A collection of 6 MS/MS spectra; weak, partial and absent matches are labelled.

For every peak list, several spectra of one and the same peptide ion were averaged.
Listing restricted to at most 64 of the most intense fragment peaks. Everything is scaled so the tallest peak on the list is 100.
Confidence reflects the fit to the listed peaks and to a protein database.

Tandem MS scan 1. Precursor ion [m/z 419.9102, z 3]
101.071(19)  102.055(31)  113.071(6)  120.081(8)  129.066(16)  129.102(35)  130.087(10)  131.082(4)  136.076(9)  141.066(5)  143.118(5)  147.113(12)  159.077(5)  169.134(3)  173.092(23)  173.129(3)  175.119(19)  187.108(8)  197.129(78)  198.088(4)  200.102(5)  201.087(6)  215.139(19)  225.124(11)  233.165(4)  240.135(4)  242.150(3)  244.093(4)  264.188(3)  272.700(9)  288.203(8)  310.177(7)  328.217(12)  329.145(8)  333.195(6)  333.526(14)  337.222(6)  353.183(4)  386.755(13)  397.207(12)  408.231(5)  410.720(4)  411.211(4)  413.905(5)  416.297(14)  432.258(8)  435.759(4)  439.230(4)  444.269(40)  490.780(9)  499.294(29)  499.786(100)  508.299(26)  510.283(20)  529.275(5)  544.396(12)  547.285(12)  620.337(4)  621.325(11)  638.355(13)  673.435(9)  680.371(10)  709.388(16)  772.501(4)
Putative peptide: EIQDVEKKIR
Conf.: 99%
Source protein: Pole-localizer protein TmaR (tmaR, P0A8M6); Order taken from the database: E1-I2
Peak annotations: [(175.119, "y1"), (288.203, "y2"), (416.297, "y3"), (544.396, "y4"), (272.700, "y4^2"), (673.435, "y5"), (337.222, "y5^2"), (772.501, "y6"), (386.755, "y6^2"), (444.269, "y7^2"), (508.299, "y8^2"), (264.188, "y4-17^2"), (328.217, "y5-18^2"), (435.759, "y7-17^2"), (499.294, "y8-18^2"), (499.786, "y8-17^2"), (225.124, "b2-18"), (353.183, "b3-18"), (102.055, "a1"), (215.139, "a2"), (413.905, "precursor-18^3"), (242.150, "internal-IQ"), (244.093, "internal-QD"), (101.071, "imm. Q")]

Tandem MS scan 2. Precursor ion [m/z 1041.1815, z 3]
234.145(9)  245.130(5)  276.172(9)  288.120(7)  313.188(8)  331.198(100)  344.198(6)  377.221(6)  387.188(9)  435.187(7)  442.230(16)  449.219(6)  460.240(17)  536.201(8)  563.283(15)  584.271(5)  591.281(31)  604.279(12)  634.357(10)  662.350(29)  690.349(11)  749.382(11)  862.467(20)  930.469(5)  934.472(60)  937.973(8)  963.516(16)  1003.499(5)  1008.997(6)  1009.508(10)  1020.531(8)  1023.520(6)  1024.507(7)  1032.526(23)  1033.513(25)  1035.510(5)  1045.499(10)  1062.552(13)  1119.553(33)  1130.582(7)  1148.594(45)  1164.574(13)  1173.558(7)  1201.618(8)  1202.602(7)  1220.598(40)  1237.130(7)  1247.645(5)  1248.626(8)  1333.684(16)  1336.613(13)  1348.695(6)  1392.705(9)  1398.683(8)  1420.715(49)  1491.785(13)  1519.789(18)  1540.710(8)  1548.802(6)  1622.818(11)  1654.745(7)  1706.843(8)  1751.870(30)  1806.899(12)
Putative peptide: DSFDALASAEKLPYSKPHPQVYLDC(cam)AAK
Conf.: 90%
Source protein: Hexitol phosphatase B (hxpB, P77247); Order taken from the database: D1-A5, S8-L12, P13-K16, P17-H18, P19-D24, C25-K28
Peak annotations: [(449.219, "y4"), (1164.574, "y10"), (1398.683, "y12"), (1201.618, "y21^2"), (1237.130, "y22^2"), (536.201, "b5"), (1248.626, "b12"), (1706.843, "b16-17"), (1035.510, "precursor-17^3")]

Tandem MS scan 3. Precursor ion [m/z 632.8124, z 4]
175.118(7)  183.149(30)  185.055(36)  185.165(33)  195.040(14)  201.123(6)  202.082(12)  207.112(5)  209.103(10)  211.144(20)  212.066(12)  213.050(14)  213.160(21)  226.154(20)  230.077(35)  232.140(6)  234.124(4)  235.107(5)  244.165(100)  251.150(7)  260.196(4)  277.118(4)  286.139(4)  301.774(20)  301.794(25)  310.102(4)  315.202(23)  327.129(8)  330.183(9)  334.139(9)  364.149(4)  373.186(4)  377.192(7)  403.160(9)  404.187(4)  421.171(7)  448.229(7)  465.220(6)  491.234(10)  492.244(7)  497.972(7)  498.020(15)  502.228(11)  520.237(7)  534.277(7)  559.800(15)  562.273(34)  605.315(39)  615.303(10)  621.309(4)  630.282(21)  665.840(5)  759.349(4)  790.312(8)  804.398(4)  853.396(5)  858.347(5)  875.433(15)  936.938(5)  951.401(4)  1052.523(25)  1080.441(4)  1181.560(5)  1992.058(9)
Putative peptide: DNPLLHAGHNEPDYRDNAAIAPK
Conf.: 90%
Source protein: Glycogen debranching enzyme (glgX, P15067); Order taken from the database: D1-N2, L4-E11, P12-D13, Y14-I20, P22-K23
Peak annotations: [(244.165, "y2"), (315.202, "y3"), (559.800, "y10^2"), (665.840, "y12^2"), (230.077, "b2"), (327.129, "b3"), (226.154, "y2-18"), (212.066, "b2-18"), (213.050, "b2-17"), (310.102, "b3-17"), (202.082, "a2")]

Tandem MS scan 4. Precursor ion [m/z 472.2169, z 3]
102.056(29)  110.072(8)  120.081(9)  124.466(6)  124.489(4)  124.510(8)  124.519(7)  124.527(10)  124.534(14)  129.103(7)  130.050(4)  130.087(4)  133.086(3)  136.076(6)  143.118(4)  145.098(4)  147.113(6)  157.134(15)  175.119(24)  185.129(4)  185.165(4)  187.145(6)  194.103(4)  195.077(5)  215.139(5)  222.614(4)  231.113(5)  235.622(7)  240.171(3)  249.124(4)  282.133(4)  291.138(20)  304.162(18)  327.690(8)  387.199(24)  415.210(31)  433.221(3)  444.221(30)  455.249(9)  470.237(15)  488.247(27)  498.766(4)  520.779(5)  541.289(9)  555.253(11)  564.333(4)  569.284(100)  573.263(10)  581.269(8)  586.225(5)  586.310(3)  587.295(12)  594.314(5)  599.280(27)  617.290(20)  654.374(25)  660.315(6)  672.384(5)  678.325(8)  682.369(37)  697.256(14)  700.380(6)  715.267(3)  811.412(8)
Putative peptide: EFRPGIETT(ph)ER
Conf.: 98%
Source protein: Glycerol kinase (glpK, P0A6F3); Order taken from the database: E1-R3, P4-G5, T8-T9
Peak annotations: [(175.119, "y1"), (304.162, "y2"), (586.225, "y4"), (715.267, "y5"), (433.221, "b3"), (587.295, "b5"), (700.380, "b6"), (415.210, "b7^2"), (387.199, "y3-98"), (194.103, "y3-98^2"), (488.247, "y4-98"), (617.290, "y5-98"), (697.256, "y5-18"), (520.779, "y9-98^2"), (594.314, "y10-98^2"), (569.284, "b5-18"), (682.369, "b6-18"), (811.412, "b7-18"), (102.056, "a1"), (249.124, "a2"), (672.384, "a6"), (120.081, "imm. F")]

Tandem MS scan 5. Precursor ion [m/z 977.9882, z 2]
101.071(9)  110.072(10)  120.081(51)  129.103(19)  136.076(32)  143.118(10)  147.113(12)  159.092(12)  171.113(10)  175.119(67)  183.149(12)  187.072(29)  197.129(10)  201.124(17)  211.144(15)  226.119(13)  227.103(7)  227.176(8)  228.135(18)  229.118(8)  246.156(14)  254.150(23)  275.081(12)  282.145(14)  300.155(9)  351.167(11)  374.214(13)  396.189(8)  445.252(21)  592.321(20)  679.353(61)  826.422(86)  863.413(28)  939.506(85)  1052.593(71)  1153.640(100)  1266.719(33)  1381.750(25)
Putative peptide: EGINC(cam)N(deam)LTLLFSFAQAR
Conf.: 98%
Order taken from the database: E1-G2, N4-C5
Peak annotations: [(175.119, "y1"), (246.156, "y2"), (374.214, "y3"), (445.252, "y4"), (592.321, "y5"), (679.353, "y6"), (826.422, "y7"), (939.506, "y8"), (1052.593, "y9"), (1153.640, "y10"), (1266.719, "y11"), (1381.750, "y12"), (187.072, "b2"), (300.155, "b3"), (282.145, "b3-18"), (396.189, "b4-18"), (143.118, "internal-GI-28"), (171.113, "internal-GI"), (201.124, "internal-N(deam)L-28"), (227.176, "internal-LL"), (228.135, "internal-IN"), (229.118, "internal-N(deam)L"), (275.081, "internal-NC(cam)"), (101.071, "imm. Q"), (120.081, "imm. F")]

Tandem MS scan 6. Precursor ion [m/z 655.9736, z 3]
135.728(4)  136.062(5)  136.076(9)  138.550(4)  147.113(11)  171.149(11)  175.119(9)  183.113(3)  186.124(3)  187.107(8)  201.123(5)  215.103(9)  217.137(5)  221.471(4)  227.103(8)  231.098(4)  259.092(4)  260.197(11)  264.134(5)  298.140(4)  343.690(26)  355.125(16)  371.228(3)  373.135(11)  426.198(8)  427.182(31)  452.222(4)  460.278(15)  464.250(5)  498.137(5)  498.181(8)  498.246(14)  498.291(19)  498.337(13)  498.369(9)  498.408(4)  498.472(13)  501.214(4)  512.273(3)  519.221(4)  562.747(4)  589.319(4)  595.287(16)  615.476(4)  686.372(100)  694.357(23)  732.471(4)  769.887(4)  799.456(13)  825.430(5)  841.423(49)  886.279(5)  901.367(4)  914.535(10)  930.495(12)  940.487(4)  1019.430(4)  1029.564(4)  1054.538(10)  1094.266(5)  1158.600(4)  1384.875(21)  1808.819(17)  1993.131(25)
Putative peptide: DM(ox)KH(ph)TVEVMIPEAEIK
Conf.: 80%
Close rivals: DMKH(ph)TVEVM(ox)IPEAEIK, 15%
The peaks do not settle the modification site.
Peak annotations (top candidate): [(147.113, "y1"), (260.197, "y2"), (460.278, "y4"), (589.319, "y5"), (686.372, "y6"), (343.690, "y6^2"), (799.456, "y7"), (930.495, "y8"), (1029.564, "y9"), (1158.600, "y10"), (355.125, "b5^2"), (371.228, "y3-18"), (298.140, "internal-PEA"), (427.182, "internal-PEAE")]

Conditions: Sample origin: Escherichia coli. Fragmentation: HCD.